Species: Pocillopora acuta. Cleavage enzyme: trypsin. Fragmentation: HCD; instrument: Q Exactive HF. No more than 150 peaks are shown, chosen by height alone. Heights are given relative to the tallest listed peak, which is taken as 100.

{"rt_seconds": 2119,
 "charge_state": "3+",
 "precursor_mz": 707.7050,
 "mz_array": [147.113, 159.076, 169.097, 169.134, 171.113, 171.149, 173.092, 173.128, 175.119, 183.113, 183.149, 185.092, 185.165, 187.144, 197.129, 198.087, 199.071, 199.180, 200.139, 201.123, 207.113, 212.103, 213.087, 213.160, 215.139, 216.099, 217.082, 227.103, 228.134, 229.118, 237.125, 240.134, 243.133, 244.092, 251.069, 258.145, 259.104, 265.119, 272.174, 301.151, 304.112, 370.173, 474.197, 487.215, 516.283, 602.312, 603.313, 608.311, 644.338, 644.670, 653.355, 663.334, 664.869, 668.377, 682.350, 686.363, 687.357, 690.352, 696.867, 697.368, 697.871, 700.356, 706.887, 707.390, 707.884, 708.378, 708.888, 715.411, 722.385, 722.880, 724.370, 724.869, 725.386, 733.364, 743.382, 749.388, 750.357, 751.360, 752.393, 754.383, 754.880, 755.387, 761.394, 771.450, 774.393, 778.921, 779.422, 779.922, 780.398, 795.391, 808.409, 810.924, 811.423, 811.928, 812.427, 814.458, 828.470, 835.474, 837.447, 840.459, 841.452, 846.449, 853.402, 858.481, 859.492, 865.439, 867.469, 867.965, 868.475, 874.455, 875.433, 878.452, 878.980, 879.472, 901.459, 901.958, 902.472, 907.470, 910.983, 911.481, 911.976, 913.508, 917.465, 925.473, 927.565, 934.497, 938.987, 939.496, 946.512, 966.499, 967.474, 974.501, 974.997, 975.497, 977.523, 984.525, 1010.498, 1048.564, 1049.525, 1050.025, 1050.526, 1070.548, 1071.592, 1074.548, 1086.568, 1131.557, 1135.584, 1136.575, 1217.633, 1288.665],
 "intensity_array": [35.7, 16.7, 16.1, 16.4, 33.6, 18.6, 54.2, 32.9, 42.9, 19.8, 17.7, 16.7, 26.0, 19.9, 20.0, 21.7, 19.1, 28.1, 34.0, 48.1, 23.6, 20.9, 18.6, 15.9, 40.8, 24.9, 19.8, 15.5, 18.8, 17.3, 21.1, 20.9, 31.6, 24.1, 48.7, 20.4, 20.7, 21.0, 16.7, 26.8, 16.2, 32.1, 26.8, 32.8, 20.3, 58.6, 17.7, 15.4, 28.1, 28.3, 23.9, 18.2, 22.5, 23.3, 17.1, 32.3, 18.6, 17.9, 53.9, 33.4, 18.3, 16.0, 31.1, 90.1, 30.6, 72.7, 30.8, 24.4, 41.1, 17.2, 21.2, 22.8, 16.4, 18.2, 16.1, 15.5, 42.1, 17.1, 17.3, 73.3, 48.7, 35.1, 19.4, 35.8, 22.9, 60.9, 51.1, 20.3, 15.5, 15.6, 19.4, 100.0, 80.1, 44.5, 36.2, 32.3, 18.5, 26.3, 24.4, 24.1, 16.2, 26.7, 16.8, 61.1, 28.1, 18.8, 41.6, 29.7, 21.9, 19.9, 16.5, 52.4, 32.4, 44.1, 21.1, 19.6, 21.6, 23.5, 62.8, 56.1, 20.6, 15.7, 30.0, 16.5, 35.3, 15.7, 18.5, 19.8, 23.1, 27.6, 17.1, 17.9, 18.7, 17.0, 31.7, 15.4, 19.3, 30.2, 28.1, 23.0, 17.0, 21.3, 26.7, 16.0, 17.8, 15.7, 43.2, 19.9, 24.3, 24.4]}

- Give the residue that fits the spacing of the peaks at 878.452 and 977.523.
  Measured gap 99.071 versus residue mass 99.068: a match to valine (V).

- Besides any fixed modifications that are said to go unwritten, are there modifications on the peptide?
  Modified: yes (oxidation on M16).

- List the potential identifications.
  TAQSIIDSGLSAVKSM[Oxidation]VNQR (prob. 99%)

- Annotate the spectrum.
  173.092 b2, 175.119 y1, 240.134 internal-SGL-H2O, 258.145 internal-SGL, 301.151 b3, 370.173 b4-H2O, 653.355 y12++, 664.869 y13-CH4SO++, 686.363 y6-CH4SO, 696.867 y13++, 697.368 y13++ iso1, 697.871 y13++ iso2, 722.385 y14-CH4SO++, 750.357 y6, 751.360 y6 iso1, 754.383 y14++, 754.880 y14++ iso1, 755.387 y14++ iso2, 778.921 y15-CH4SO++, 779.422 y15-CH4SO++ iso1, 779.922 y15-CH4SO++ iso2, 810.924 y15++, 811.423 y15++ iso1, 811.928 y15++ iso2, 812.427 y15++ iso3, 814.458 y7-CH4SO, 867.469 y16++, 867.965 y16++ iso1, 868.475 y16++ iso2, 878.452 y7, 878.980 y17-CH4SO++, 901.459 b18-NH3++, 901.958 b18-NH3++ iso1, 902.472 y17-NH3++, 910.983 y17++, 911.481 y17++ iso1, 911.976 y17++ iso2, 966.499 y18-NH3++, 977.523 y8, 1048.564 y9, 1071.592 y10-CH4SO, 1135.584 y10, 1288.665 y12-NH3

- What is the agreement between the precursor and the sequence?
  m/z calculated: 707.7038. Resulting error: +1.7 ppm.

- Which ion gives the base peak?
  The ion y15++ gives the peak at m/z 810.924; it corresponds to the last 15 residues (IDSGLSAVKSMVNQR), charge 2+.

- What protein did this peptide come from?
  protein disulfide-isomerase (PMEA_00025011, A0AAU9XK22, Pocillopora meandrina), residues 120 to 139.

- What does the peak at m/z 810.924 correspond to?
  Peak m/z 810.924 -> y15++: the last 15 residues (IDSGLSAVKSMVNQR), charge 2+.